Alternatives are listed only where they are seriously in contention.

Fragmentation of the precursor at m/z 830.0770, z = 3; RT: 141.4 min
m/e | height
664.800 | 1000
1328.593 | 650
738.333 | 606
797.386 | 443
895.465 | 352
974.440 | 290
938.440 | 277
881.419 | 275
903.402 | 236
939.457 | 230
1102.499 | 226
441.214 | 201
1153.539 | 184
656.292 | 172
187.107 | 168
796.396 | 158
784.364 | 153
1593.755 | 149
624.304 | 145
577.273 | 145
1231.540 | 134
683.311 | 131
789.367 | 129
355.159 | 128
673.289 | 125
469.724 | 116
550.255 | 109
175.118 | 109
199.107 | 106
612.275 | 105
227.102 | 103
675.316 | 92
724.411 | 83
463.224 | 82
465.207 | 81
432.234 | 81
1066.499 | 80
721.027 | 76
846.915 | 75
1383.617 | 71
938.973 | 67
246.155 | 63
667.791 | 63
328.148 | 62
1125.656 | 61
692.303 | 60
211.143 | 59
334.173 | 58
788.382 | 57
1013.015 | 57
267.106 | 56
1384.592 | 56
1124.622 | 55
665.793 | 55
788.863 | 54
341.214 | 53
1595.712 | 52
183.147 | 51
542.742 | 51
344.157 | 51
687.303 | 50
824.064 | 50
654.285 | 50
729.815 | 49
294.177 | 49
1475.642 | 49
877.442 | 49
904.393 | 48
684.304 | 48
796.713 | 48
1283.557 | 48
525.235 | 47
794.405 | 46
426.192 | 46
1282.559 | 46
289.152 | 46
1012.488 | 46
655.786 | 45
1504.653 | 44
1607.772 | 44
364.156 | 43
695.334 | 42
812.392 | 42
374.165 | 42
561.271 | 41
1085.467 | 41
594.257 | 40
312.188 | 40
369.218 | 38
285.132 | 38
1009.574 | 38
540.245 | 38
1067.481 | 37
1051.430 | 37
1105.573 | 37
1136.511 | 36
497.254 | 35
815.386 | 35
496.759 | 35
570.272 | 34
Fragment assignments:
175.12 y1
463.22 y5
550.26 y6
344.16 y7++
784.36 y8
881.42 y9
441.21 y9++
938.44 y10
469.72 y10++
1066.50 y11
1153.54 y12
577.27 y12++
1383.62 y14
1593.76 y16
797.39 y16++
846.92 y17++
938.97 y19++
721.03 y21+++
199.11 b2
328.15 b3
465.21 b4
612.28 b5
683.31 b6
796.40 b7
895.47 b8
496.76 b9++
525.24 y11-NH3++
1136.51 y12-NH3
788.38 y16-H2O++
788.86 y16-NH3++
824.06 p-H2O+++
294.18 int. PLT-H2O
312.19 int. PLT
ID: TPEHFALVPLTESQGPPHSGSGSR
Estimated probability: 0.99
Elemental formula: C108H166N32O36
Mass error: -2.0 ppm
Protein match: AF4/FMR2 family member 1 (AFF1, P51825)
Taxon: Homo sapiens
Measured neutral mass: 2487.209 Da
Order not shown by the fragments: T1-P2, T11-E12, G20-S23

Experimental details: Material from Homo sapiens was analysed. Sample details: strain: K562; treatment: none (nuclear proteome); extract: nuclear extract, FASP digest; method: label-free, SAX fractionation; fraction: SAX pH 11. Enzymatic digestion was performed using trypsin. Ion dissociation was performed by HCD.